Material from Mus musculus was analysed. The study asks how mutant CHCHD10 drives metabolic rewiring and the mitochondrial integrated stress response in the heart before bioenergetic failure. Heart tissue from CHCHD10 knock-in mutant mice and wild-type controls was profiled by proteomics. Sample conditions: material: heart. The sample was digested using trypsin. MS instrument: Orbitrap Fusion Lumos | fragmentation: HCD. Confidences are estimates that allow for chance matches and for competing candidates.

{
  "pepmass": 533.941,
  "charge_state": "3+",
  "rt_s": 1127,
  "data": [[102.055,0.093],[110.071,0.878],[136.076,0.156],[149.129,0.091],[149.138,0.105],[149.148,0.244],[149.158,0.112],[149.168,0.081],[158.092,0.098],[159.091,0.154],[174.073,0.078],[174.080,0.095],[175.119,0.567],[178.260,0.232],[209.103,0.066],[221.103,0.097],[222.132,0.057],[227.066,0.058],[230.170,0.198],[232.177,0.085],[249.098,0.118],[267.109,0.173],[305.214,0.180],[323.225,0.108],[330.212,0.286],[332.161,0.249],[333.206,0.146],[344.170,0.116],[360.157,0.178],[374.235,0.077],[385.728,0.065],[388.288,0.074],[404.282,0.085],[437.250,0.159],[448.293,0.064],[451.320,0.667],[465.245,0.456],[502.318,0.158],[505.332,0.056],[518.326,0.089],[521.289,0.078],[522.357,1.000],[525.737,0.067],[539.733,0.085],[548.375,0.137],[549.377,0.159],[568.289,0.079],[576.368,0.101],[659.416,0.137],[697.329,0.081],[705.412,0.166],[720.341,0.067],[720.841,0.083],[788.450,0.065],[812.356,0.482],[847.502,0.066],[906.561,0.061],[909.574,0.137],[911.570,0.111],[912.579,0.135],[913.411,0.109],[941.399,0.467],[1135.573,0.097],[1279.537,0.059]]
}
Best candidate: (tmtpro)-C(cam)SYD(-h2o)EHAK(tmtpro)
How sure: 50%
Not ruled out: (tmtpro)-C(cam)S(-h2o)YDEHAK(tmtpro), 40%
Peaks accounted for (best match):
immonium E 102.06
immonium H 110.07
immonium Y 136.08
int(HA) 209.10
int(D(-h2o)E) 227.07
int(EH-H2O) 249.10
int(EH) 267.11
intact tag 305.21
y3++ 330.21
y4-H2O++ 385.73
a1 437.25
y1 451.32
b1 465.25
y2-NH3 505.33
y2 522.36
b6++ 539.73
y7++ 568.29
y3 659.42
b3-H2O 697.33
b4 812.36
b5 941.40
y7 1135.57